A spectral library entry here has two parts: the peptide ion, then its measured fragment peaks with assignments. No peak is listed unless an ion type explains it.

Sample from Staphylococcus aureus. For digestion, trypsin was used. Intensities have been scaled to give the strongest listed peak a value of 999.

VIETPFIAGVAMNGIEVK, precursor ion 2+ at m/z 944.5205
    1675.876  104 y16
    1445.788  930 y14
    1348.742  131 y13
    1201.657  308 y12
    1088.580  999 y11
    1071.562  79 y11-NH3
    1017.542  820 y10
    960.520  149 y9
    861.452  478 y8
    790.417  225 y7
    773.921  55 y15(2+)
    723.398  153 y14(2+)
    687.380  102 b6
    659.374  256 y6
    545.334  111 y5
    488.307  50 y4
    486.273  84 int. PFIAG
    459.264  49 int. TPFI
    443.251  225 b4
    429.250  127 int. PFIA
    425.242  44 b4-H2O
    375.226  141 y3
    358.213  343 int. PFI
    357.214  85 y3-H2O
    346.177  102 int. TPF
    344.181  110 int. IET
    342.203  397 b3
    326.172  63 int. IET-H2O
    246.182  81 y2
    245.129  440 int. PF
    243.135  79 int. IE
    231.098  113 int. ET
    217.134  226 int. PF-CO
    213.160  752 b2
    213.088  175 int. ET-H2O
    203.104  48 int. ET-CO
    185.165  860 a2
    147.113  104 y1
    130.087  56 y1-NH3
Est. probability: 0.99